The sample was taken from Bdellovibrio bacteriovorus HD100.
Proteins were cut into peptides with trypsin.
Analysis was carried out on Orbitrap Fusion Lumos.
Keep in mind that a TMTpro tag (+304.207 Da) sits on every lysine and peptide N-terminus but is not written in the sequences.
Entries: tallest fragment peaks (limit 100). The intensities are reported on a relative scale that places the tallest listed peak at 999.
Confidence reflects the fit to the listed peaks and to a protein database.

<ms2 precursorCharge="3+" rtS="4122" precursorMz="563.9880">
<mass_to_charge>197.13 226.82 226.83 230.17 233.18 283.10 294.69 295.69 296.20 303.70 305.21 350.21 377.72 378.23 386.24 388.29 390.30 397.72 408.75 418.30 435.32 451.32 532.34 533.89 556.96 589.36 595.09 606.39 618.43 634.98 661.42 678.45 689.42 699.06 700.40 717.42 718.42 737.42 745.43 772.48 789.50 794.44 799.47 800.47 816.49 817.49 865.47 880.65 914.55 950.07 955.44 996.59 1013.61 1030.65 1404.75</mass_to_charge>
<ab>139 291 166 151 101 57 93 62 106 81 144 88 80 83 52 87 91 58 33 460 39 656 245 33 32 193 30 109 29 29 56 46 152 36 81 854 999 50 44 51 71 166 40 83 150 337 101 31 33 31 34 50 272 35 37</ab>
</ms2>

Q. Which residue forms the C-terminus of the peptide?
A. K (lysine).

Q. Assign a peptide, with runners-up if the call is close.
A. IDGFGAM[Oxidation]NLK
Conf.: 99%

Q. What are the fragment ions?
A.
305.21: cleaved tag
390.30: a1+
418.30: b1+
451.32: y1+
661.42: y3-NH3+
678.45: y3+
737.42: b4+
794.44: b5+
865.47: b6+

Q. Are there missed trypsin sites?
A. No, none.

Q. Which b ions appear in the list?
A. b1, b4, b5 and b6.

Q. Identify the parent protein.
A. Alkylphosphonate utilization operon protein (phnA, Q6MJW4), residues 102 to 111.